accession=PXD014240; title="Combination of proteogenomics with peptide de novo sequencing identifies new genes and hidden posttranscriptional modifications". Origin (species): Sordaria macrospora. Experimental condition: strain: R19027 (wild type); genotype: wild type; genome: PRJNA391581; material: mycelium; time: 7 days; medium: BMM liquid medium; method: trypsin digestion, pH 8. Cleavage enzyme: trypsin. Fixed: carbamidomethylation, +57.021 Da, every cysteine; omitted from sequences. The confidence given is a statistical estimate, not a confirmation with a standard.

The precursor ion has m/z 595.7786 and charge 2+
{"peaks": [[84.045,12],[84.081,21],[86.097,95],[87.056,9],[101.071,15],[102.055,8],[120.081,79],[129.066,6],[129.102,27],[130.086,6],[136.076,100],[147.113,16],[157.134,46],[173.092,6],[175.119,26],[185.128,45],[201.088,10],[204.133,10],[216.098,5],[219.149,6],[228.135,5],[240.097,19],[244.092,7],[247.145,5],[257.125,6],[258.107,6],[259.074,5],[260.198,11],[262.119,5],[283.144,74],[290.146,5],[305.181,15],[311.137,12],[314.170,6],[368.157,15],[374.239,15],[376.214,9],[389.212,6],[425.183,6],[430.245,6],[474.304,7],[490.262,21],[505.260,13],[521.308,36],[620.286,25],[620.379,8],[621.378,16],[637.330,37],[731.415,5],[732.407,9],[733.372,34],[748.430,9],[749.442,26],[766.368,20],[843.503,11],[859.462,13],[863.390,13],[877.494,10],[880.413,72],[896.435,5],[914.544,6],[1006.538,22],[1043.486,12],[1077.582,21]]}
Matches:
  FYNEFTVDR (firm)
Protein's organism: Sordaria macrospora; Residues the ladder does not order: none
Assignments:
  175.119 y1
  290.146 y2
  389.212 y3
  490.262 y4
  637.330 y5
  766.368 y6
  880.413 y7
  1043.486 y8
  311.137 b2
  425.183 b3
  863.390 y7-NH3
  283.144 a2
  84.045 E-H2O immonium
  87.056 N immonium
  102.055 E immonium
  120.081 F immonium
  136.076 Y immonium
Likely interfering peptide: KVFVQANTYLDEATGK/3 at m/z 595.31, with y1 147.113, y2 204.133, y3 305.181, b4 474.304, y5 505.260, y6 620.286, y7 733.372, y8 896.435